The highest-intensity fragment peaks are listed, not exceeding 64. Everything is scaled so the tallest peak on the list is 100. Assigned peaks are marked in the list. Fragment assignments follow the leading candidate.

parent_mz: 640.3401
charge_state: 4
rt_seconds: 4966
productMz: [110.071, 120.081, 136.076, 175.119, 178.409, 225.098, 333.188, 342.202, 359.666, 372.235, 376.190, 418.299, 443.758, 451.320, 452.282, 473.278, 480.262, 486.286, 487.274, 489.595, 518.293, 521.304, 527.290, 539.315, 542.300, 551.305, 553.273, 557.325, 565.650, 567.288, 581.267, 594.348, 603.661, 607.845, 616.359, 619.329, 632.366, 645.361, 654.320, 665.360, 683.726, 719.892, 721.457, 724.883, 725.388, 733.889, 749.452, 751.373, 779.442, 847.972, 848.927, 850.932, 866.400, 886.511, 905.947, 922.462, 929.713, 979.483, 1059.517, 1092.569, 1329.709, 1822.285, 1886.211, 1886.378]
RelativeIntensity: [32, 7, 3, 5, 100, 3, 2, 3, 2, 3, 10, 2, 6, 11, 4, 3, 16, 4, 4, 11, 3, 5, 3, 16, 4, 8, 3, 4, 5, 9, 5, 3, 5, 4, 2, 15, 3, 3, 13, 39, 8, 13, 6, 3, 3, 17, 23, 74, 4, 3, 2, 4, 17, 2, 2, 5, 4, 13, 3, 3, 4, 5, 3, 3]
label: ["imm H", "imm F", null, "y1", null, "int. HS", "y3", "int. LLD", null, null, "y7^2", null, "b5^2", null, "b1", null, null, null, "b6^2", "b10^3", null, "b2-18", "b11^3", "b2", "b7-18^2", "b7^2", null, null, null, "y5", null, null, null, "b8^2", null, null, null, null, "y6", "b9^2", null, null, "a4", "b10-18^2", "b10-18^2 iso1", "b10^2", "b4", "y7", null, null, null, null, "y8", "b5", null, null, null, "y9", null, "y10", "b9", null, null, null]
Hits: {"[+304.2071]-FSPIHSQLDHLLDPSSFTGR": "99%"}
Modifications: a TMTpro tag on the N-terminus
Mass error: +2.5 ppm
Intensity explained: 58%
Backbone bonds with an ion: 16 of 19
Protein match: Adenylosuccinate lyase (ADSL, P30566)
Location: 433-452
Taxon: Homo sapiens
Cleavage: one end was not made by the enzyme

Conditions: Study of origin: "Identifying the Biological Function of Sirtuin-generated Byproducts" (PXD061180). The sample was taken from Homo sapiens. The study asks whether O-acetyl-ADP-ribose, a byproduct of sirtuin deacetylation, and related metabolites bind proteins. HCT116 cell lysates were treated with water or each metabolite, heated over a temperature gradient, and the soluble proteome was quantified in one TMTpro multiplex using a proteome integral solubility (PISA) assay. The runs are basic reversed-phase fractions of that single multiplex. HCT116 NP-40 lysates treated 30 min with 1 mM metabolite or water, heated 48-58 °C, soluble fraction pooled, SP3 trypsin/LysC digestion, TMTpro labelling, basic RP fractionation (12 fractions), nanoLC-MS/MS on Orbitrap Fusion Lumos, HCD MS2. Sample details: strain: HCT116; material: cell lysate; extract: soluble fraction after 48-58 °C heat gradient; multiplexed treatments: water control, O-acetyl-ADP-ribose, ADP-ribose, nicotinamide, NAD, AMP (1 mM each). Digestion: trypsin. MS/MS on Orbitrap Fusion Lumos, fragmentation by HCD.